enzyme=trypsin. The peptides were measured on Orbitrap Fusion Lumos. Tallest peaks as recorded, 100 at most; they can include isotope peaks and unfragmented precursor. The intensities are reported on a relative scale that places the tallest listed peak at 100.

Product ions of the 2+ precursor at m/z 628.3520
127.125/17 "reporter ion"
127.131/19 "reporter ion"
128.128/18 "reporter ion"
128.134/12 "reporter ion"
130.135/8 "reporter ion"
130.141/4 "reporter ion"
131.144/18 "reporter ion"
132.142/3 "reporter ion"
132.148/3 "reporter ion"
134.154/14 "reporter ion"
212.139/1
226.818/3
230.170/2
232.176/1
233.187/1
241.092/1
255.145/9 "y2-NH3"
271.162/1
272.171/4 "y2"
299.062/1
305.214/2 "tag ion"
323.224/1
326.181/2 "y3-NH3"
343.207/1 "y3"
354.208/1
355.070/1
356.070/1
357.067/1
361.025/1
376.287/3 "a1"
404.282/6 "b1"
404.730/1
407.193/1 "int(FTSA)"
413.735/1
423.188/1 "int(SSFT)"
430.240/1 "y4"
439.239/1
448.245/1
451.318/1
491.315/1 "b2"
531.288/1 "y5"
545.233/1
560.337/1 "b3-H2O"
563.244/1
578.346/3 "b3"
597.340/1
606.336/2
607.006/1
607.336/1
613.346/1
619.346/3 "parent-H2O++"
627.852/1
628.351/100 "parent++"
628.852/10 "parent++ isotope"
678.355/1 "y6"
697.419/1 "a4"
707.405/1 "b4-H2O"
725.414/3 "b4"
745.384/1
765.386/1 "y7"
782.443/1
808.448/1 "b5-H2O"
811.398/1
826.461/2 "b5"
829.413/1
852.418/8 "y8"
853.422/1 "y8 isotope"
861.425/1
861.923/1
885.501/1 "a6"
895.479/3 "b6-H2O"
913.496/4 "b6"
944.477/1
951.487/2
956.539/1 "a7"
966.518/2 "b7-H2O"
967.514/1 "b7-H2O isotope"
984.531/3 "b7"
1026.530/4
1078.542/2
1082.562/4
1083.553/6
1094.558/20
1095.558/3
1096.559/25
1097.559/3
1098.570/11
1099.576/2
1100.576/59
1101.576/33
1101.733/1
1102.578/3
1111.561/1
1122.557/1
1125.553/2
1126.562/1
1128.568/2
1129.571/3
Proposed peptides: {"[TMTpro]-VSSFTSAPR": "confident"}
Elemental formula: C49[13C]7H91N13[15N]2O17 | Precursor error: +0.1 ppm | Intensity explained: 58% | Residues whose order the peaks leave open: P8-R9